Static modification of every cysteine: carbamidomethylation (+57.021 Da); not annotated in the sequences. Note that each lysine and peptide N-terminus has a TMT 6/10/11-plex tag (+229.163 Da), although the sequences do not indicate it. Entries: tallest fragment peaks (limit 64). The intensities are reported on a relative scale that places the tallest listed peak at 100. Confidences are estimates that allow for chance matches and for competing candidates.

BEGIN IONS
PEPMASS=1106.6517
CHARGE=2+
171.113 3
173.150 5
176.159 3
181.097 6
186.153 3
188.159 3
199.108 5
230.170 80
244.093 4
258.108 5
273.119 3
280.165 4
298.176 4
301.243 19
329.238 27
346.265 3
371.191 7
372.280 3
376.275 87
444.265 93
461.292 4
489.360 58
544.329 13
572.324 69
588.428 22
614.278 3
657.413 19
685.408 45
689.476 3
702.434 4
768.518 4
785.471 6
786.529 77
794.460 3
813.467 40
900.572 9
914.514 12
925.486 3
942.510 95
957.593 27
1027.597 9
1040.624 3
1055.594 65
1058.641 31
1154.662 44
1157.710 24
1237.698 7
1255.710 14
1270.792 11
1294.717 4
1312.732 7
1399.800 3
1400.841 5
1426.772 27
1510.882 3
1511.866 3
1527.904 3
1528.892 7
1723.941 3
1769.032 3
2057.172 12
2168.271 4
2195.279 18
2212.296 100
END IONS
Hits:
  VDQIQEIVTGNPTVIK: 0.99
Modifications: only the fixed ones; Formula: C93[13C]8H172N22[15N]2O30; Explained intensity: 93%; Bonds covered: 15 of 15; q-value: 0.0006; Observed mass: 2211.289 Da; Order taken from the database: none
Ion assignments:
- 171.113: internal PT-28
- 181.097: internal PT-18
- 199.108: internal PT
- 230.170: tag ion
- 244.093: internal DQ
- 258.108: internal QE
- 273.119: internal TGN
- 280.165: internal PTV-18
- 298.176: internal PTV
- 301.243: a1
- 329.238: b1
- 371.191: internal IQE
- 376.275: y1
- 444.265: b2
- 489.360: y2
- 544.329: a3
- 572.324: b3
- 588.428: y3
- 657.413: a4
- 685.408: b4
- 689.476: y4
- 768.518: y5-18
- 785.471: a5
- 786.529: y5
- 813.467: b5
- 900.572: y6
- 914.514: a6
- 925.486: b6-17
- 942.510: b6
- 957.593: y7
- 1027.597: a7
- 1040.624: y8-18
- 1055.594: b7
- 1058.641: y8
- 1154.662: b8
- 1157.710: y9
- 1237.698: b9-18
- 1255.710: b9
- 1270.792: y10
- 1294.717: b10-18
- 1312.732: b10
- 1426.772: b11
- 1527.904: y12
- 1723.941: b14
- 1769.032: y14
- 2212.296: p

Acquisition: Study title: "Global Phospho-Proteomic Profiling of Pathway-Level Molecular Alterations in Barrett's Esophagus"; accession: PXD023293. Source organism: Homo sapiens. Experimental condition: material: esophageal biopsy; multiplexed: Barrett's esophagus, paired adjacent normal and non-Barrett's control biopsies. Digestion: trypsin. Instrument used: Q Exactive HF-X. The software merged each recognised isotope cluster into one peak at charge 1.